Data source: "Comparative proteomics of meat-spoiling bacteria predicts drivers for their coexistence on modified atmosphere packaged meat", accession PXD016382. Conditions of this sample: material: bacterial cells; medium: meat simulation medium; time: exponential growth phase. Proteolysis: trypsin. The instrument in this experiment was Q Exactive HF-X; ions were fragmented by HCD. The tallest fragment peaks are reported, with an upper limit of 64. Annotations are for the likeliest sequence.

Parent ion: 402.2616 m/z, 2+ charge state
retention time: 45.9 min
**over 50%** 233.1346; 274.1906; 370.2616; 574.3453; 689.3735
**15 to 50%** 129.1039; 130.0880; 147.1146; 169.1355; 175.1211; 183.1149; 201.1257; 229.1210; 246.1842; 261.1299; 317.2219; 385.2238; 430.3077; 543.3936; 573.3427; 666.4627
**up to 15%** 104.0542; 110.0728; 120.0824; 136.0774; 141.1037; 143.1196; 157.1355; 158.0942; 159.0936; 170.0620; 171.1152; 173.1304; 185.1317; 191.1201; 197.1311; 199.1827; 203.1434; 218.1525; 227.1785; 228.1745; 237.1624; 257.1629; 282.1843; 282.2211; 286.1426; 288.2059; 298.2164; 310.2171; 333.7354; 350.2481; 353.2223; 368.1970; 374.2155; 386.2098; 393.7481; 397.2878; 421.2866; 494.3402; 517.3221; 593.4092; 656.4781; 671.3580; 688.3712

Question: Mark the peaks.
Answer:
Imm-M 104.05
y1-H2O 129.10
y1-NH3 130.09
y1 147.11
b2-CH4SO 197.13
y2-H2O 228.17
a2 233.13
y2 246.18
b2 261.13
int LLA 298.22
b3-CH4SO 310.22
y3 317.22
p-CH4SO²⁺ 370.26
b3 374.22
p-NH3²⁺ 393.75
int LLAV 397.29
y4 430.31
b5-CH4SO 494.34
y5 543.39
b6-CH4SO 593.41
y6 656.48

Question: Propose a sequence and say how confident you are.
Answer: M[Oxidation]LLLAVK
Reliability: very high
Close rivals: none found

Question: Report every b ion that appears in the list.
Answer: b2 and b3.

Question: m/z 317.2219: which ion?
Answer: The peak at m/z 317.2219 comes from y3, that is, the last 3 residues (AVK), charge 1+.

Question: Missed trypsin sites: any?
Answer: Missed sites: 0.

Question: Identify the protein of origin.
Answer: Phosphoglycerate dehydrogenase (KIJ07_06410, A0ABS7V3U0, Leuconostoc gelidum), residues 1 to 7; it is shared, with other genes numbering 2.